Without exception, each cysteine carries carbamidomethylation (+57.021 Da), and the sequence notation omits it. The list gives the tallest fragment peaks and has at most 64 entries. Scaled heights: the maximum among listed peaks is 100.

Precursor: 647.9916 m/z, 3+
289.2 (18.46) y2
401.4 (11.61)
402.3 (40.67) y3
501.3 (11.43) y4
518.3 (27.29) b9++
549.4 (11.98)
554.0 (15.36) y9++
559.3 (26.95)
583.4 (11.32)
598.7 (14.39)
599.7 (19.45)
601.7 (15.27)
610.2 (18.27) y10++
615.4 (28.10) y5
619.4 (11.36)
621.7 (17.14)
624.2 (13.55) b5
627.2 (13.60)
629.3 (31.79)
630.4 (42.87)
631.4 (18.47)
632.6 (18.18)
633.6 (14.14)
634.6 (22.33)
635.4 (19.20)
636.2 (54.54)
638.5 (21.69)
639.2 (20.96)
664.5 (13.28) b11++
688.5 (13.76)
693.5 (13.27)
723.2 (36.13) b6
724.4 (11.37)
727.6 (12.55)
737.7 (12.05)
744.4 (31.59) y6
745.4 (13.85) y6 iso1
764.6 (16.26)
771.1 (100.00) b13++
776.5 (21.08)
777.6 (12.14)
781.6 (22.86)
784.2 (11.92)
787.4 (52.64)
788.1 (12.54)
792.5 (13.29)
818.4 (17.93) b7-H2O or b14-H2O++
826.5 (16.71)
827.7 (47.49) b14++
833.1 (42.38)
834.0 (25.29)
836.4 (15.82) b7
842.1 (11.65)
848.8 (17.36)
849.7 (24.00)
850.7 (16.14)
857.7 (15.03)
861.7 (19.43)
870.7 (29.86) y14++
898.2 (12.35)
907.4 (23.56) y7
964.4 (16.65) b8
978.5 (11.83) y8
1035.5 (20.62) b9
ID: TTYEEVLQAYENVLNR [very strong]
PTMs: none
Error: +2.6 ppm
Intensity explained: 40%
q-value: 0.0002
Stretches of unproven order: Y3-E5, N15-R16

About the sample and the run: Taxonomy: Magallana gigas. Sample conditions: material: gill mitochondria; extract: phosphoprotein-enriched mitochondrial proteins. Cleavage enzyme: trypsin. Fragments were measured at unit resolution, so match them within 0.5 m/z.